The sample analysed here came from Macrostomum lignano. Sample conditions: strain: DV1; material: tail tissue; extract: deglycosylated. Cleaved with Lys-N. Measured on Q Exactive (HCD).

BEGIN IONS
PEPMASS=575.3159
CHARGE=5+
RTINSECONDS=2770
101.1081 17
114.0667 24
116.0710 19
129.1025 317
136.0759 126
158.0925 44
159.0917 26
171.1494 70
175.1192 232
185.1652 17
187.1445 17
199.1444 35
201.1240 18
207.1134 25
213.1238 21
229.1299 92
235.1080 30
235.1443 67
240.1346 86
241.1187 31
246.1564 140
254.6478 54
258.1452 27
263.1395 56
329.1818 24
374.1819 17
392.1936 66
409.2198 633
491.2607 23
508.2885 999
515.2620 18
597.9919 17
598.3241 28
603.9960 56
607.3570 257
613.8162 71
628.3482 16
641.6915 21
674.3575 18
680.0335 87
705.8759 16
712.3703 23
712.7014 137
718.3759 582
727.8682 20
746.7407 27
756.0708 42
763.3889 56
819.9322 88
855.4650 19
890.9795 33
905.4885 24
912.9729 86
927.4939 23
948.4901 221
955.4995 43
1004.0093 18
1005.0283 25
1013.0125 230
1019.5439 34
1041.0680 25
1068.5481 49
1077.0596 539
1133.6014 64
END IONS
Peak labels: 175.1192: y1 +R, 246.1564: y2 +A, 409.2198: y3 +Y, 508.2885: y4 +V, 254.6478: y4++, 607.3570: y5 +V, 258.1452: b2 +KE, 329.1818: b3 +A, 515.2620: b4 +W, 628.3482: b5 +L, 927.4939: b8 +AID, 905.4885: b16++, 603.9960: b16+++, 641.6915: b17+++ +I, 1019.5439: b18++ +D, 680.0335: b18+++, 1077.0596: b19++ +D, 718.3759: b19+++, 1133.6014: b20++ +L, 756.0708: b20+++, 158.0925: y1-NH3, 229.1299: y2-NH3, 392.1936: y3-NH3, 491.2607: y4-NH3, 240.1346: b2-H2O, 241.1187: b2-NH3, 1068.5481: b19-NH3++, 101.1081: a1, 171.1494: internal-VV-CO, 199.1444: internal-VV, 201.1240: internal-VT, 207.1134: internal-YA-CO, 235.1080: internal-YA, 235.1443: internal-VY-CO, 263.1395: internal-VY, 136.0759: immonium Y, 159.0917: immonium W
Candidate sequences:
#1 KEAWLAIDRQGRGQVTIDDLVVYAR, 99%
Modifications: none
Calculated monoisotopic mass: 2871.5355 Da
Error: +2.6 ppm
Cleavages seen: 14 of 24
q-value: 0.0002
Taxon: Macrostomum lignano
Measured neutral mass: 2871.543 Da